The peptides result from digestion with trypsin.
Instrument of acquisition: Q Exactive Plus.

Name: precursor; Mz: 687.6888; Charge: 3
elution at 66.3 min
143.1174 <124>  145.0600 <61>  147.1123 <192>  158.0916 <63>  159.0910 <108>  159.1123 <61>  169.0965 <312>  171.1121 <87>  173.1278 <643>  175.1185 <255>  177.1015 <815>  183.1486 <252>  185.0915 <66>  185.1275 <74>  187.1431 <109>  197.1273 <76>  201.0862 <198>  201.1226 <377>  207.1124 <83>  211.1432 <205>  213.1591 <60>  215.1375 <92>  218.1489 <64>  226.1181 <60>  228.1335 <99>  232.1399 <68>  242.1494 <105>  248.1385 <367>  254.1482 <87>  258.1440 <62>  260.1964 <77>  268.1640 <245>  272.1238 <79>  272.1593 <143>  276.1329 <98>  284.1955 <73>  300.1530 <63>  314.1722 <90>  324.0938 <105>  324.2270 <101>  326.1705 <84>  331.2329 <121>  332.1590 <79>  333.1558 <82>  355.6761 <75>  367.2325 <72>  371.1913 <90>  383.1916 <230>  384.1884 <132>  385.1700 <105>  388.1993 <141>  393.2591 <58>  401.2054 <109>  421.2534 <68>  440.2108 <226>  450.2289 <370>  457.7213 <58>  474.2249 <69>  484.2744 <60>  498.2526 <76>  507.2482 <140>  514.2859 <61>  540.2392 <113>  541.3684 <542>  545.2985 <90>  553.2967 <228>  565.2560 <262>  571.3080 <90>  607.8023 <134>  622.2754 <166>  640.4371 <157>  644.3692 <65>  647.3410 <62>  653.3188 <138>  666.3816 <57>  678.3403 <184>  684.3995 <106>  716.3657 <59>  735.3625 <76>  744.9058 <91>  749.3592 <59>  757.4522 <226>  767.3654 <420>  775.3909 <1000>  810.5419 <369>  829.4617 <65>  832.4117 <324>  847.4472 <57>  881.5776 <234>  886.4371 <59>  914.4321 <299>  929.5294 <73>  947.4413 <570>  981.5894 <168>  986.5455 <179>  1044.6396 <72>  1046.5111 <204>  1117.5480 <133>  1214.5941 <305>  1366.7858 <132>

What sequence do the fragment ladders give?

Taking the precursor at m/z 687.6888 with its charge of 3+, we get a neutral mass of 2060.045 Da.

y series, C-terminal end first, starting from the mass of water plus a proton (19.018):
y1 175.1185: +156.1007 = R
y 450.2289: +275.1104 = a gap that may be F + Q, or K + M(+15.99), or M(+15.99) + Q (this step gives no order)
y 565.2560: +115.0271 = D
y 678.3403: +113.0843 = L/I
y 775.3909: +97.0506 = P
y 947.4413: +172.0504 = D(+57.02)
y 1046.5111: +99.0698 = V
y 1117.5480: +71.0369 = A
y 1214.5941: +97.0461 = P
Last y -> MH+ (whole peptide): 846.46 = a stretch of undetermined residues

b series (read from the N-terminus; start 1.007, a proton):
b2 201.1226: +200.1153 = a gap that may be L/I + S, or T + V (this step gives no order)
b3 272.1593: +71.0367 = A
b4 401.2054: +129.0461 = E
b5 514.2859: +113.0805 = L/I
b6 571.3080: +57.0221 = G
b8 847.4472: +276.1392 = a gap that may be L/I + Y (this step gives no order)

From these steps alone: {200.1153}AELG{276.1392}PAVD[+57.0215]PLD{275.1104}R. Any L could be I.

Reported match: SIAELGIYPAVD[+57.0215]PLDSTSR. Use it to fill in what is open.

SI accounts for the 200.1153 gap (calc. 200.116).
IY accounts for the 276.1392 gap (calc. 276.147).
STS accounts for the 275.1104 gap (calc. 275.112).
Total: 2060.043 Da calculated, 2060.045 Da from the precursor.

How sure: probable
Labelled peaks:
- 158.0916: y1-NH3
- 173.1278: a2
- 175.1185: y1
- 201.1226: b2
- 254.1482: b3-H2O
- 268.1640: int. PAV
- 272.1593: b3
- 284.1955: int. LGI
- 300.1530: int. ELG
- 314.1722: int. IAE
- 326.1705: int. PLD
- 332.1590: int. YPA
- 371.1913: int. AELG
- 383.1916: b4-H2O
- 388.1993: y7 2+
- 401.2054: b4
- 440.2108: int. PAVD[+57.0215]
- 450.2289: y4
- 474.2249: y8 2+
- 514.2859: b5
- 553.2967: b6-H2O
- 565.2560: y5
- 571.3080: b6
- 607.8023: y11 2+
- 666.3816: b7-H2O
- 678.3403: y6
- 775.3909: y7
- 847.4472: b8
- 886.4371: y16-H2O 2+
- 947.4413: y8
- 1046.5111: y9
- 1117.5480: y10
- 1214.5941: y11